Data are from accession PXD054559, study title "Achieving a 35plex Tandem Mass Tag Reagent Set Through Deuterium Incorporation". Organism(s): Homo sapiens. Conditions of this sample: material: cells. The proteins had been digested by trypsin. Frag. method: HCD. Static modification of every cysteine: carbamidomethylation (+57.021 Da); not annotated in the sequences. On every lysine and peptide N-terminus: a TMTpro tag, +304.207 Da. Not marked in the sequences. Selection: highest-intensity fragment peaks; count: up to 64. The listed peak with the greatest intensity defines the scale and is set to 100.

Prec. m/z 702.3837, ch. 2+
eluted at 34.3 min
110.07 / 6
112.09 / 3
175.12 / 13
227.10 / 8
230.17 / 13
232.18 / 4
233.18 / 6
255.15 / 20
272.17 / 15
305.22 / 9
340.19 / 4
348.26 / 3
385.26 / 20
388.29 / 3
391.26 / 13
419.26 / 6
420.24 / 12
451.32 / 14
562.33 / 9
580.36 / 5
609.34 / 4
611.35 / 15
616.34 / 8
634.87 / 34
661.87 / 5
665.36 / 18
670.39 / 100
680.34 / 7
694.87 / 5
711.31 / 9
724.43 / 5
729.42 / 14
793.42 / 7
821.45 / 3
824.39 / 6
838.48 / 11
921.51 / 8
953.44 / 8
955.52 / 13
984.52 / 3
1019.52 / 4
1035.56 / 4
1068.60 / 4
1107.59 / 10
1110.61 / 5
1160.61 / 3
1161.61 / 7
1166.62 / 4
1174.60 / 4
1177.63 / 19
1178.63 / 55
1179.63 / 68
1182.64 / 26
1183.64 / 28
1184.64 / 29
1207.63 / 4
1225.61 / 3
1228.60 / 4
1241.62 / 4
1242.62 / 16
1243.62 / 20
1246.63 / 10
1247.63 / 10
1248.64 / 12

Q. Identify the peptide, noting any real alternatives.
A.
#1 NM[Oxidation]NLPEIPR [confident]

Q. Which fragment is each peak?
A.
112.09	immonium R-NH3
175.12	y1+
255.15	y2-NH3+
272.17	y2+
305.22	intact tag
385.26	y3+
391.26	a1+
419.26	b1+
611.35	y5+
616.34	b3-CH4SO+
670.39	parent-CH4SO++
680.34	b3+
724.43	y6+
729.42	b4-CH4SO+
793.42	b4+
821.45	y7-NH3+
838.48	y7+
921.51	y8-CH4SO+
955.52	b6-CH4SO+
1019.52	b6+
1068.60	b7-CH4SO+